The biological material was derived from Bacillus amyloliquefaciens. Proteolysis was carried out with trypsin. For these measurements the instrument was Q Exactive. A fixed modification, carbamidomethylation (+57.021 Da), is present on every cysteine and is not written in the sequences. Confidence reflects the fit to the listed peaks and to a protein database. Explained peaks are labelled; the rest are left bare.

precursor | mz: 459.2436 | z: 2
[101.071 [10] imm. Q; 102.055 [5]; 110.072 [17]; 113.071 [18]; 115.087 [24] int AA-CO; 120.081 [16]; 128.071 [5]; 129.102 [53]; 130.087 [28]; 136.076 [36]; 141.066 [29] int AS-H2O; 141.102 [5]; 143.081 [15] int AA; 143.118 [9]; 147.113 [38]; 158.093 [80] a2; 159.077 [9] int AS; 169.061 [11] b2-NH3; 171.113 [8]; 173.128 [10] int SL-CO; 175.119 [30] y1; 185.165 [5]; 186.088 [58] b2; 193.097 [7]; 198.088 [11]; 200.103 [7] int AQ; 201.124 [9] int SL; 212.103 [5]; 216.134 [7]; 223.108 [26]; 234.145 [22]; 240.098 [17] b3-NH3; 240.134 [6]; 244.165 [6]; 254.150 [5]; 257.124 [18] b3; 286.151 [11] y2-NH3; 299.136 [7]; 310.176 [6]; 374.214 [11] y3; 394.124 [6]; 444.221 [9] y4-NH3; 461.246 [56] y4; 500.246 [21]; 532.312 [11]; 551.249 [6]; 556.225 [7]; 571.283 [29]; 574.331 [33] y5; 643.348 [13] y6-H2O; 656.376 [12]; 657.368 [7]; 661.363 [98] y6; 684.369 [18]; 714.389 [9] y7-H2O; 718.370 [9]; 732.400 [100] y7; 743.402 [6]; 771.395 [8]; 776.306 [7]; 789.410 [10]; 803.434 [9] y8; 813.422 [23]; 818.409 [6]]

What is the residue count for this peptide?
Peptide length = 9 residues.

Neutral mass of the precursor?
916.473 Da, obtained as 2 × (m/z − 1.00728).

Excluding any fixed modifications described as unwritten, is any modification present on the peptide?
No, none.

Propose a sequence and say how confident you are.
NAASLSAQR
Probability correct: 0.99

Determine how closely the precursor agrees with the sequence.
The calculated value is m/z 459.2436, and the resulting error is 0.0 ppm.

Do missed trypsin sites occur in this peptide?
Zero missed sites.

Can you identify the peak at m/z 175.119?
It is y1 at m/z 175.119: the last residue (R), charge 1+.

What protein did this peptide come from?
Flagellar M-ring protein (fliF, A0AAP3YF78), residues 382 to 390.